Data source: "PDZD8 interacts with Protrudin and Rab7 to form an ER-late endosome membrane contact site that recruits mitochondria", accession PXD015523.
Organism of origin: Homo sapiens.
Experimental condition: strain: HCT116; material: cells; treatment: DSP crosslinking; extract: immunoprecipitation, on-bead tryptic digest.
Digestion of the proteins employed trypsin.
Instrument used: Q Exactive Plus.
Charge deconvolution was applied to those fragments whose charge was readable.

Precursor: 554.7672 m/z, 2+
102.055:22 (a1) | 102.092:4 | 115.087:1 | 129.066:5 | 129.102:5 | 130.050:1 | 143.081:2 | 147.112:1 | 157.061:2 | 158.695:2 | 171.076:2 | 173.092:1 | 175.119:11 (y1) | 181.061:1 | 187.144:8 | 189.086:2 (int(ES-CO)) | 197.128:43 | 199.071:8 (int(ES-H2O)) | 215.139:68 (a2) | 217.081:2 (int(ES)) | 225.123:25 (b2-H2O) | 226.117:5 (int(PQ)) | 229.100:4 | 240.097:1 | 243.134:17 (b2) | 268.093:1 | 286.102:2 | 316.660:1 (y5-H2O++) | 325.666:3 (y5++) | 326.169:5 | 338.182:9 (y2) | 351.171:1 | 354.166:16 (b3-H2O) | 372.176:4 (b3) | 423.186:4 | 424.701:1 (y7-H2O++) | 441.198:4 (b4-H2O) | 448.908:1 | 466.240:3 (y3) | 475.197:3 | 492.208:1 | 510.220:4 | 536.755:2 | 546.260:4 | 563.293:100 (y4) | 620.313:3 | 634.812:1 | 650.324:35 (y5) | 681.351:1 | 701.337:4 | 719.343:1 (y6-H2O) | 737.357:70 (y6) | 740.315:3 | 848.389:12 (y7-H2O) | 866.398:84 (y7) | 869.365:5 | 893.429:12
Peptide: EIESSPQYR (99%)
Calculated monoisotopic mass: 1107.5197 Da
Backbone bonds with an ion: 7 of 8
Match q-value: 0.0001
Taxon: Homo sapiens
Precursor neutral mass: 1107.520 Da